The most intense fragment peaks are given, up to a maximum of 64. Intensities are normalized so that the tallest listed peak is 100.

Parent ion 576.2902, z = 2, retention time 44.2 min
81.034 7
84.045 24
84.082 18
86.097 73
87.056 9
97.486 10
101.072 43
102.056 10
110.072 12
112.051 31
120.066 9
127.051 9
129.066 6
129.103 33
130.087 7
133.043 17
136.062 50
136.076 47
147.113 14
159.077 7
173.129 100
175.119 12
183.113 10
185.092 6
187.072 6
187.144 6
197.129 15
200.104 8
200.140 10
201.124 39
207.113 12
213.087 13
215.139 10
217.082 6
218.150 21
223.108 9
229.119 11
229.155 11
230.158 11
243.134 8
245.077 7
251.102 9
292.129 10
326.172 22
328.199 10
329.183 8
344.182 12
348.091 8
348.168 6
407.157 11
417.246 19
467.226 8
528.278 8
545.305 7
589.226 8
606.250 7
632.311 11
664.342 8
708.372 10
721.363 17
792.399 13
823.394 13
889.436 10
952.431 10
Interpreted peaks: immonium Q-NH3 = 84.045, immonium K-NH3 = 84.082, immonium L/I = 86.097, immonium Q = 101.072, y1-H2O = 129.103, y1-NH3 = 130.087, immonium Y = 136.076, y1 = 147.113, a2 = 173.129, b2-H2O = 183.113, y2-H2O = 200.140, b2 = 201.124, y2 = 218.150, y3-H2O = 328.199, b3 = 329.183, int(QDY) = 407.157, y4 = 417.246, y8-H2O++ = 467.226, y5-NH3 = 528.278, y5 = 545.305, y6 = 708.372, y7 = 823.394
Interpretation: SLQDYQAQAK
Assignment confidence: 99%
Could also be: -
Calculated mass: 1150.5619 Da
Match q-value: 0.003
Measured neutral mass: 1150.566 Da

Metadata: Sample conditions: organism: Montipora capitata; material: coral tissue and skeletal matrix. Digestion protease: trypsin. Instrument used: Q Exactive. Fragmentation used: HCD.